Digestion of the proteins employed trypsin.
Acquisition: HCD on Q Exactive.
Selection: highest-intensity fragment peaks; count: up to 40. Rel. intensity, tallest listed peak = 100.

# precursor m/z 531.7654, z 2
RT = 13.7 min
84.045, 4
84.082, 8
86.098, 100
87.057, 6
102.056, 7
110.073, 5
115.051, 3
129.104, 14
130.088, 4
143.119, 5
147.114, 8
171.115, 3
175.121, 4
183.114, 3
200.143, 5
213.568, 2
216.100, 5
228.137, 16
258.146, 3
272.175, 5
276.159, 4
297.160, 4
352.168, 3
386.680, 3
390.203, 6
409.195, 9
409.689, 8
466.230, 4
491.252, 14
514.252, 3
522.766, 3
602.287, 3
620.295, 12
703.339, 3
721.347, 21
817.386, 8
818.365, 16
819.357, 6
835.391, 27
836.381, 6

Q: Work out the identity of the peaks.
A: 147.114 [y1], 276.159 [y2], 390.203 [y3], 491.252 [y4], 620.295 [y5], 721.347 [y6], 835.391 [y7], 115.051 [b2], 228.137 [b3], 129.104 [y1-H2O], 130.088 [y1-NH3], 258.146 [y2-H2O], 602.287 [y5-H2O], 703.339 [y6-H2O], 352.168 [y6-H2O++], 817.386 [y7-H2O], 818.365 [y7-NH3], 409.195 [y7-H2O++], 409.689 [y7-NH3++], 466.230 [y8-NH3++], 87.057 [a2], 200.143 [a3], 143.119 [internal GL-CO], 171.115 [internal GL], 216.100 [internal NT], 84.045 [imm(E-H2O)], 84.082 [imm(K-NH3)], 86.098 [imm(L/I)], 102.056 [imm(E)]

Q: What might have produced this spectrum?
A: GGLNTETNEK
Assignment confidence: firm

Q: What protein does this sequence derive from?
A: RNA-binding motif protein, X chromosome (RBMX, P38159), residues 13 to 22 (other genes whose proteins hold it: 1).

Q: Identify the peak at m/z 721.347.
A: m/z 721.347 represents y6, namely the last 6 residues (TETNEK), charge 1+.

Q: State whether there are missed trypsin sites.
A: Zero missed sites.

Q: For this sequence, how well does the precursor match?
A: +16.3 ppm, based on a calculated m/z of 531.7567.